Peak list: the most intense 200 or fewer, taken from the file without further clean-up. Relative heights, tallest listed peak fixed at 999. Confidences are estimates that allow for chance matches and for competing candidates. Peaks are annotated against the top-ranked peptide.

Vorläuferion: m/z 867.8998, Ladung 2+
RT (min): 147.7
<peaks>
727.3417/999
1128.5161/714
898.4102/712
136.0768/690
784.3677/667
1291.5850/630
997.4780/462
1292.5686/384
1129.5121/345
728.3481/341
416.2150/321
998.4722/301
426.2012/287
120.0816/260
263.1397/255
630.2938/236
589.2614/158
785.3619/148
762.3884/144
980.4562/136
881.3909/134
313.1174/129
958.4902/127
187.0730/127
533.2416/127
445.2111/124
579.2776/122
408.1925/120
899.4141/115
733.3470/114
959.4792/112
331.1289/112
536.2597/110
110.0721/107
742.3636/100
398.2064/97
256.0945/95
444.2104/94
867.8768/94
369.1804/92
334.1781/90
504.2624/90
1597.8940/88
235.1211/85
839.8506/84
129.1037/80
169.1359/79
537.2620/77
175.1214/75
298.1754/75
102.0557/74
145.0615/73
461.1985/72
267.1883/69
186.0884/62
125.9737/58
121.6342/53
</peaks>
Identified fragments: 533.2416: y4+ | 630.2938: y5+ +P | 727.3417: y6+ +P | 784.3677: y7+ +G | 898.4102: y8+ +N | 997.4780: y9+ +V | 1128.5161: y10+ +M | 1291.5850: y11+ +Y | 145.0615: b2+ +GS | 331.1289: b4+ +EG | 444.2104: b5+ +L | 881.3909: y8-NH3+ | 980.4562: y9-NH3+ | 256.0945: b3-H2O+ | 313.1174: b4-H2O+ | 426.2012: b5-H2O+ | 589.2614: b6-H2O+ | 416.2150: a5+ | 187.0730: int. EG | 235.1211: int. PH | 334.1781: int. GLY | 102.0557: imm(E) | 110.0721: imm(H) | 120.0816: imm(F) | 136.0768: imm(Y) | 728.3481: y6+ iso1 | 899.4141: y8+ iso1 | 1129.5121: y10+ iso1
Assignment: GSEGLYMVNGPPHFTE
Confidence: 99%
Mods: none; Share of listed intensity explained: 71%; Cleavages seen: 10 of 15; Taxon: Homo sapiens; Observed mass: 1733.785 Da

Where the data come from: The sample is from Homo sapiens. Recorded for this sample: method: Q Exactive, LC-MS/MS. Fragmentation by HCD.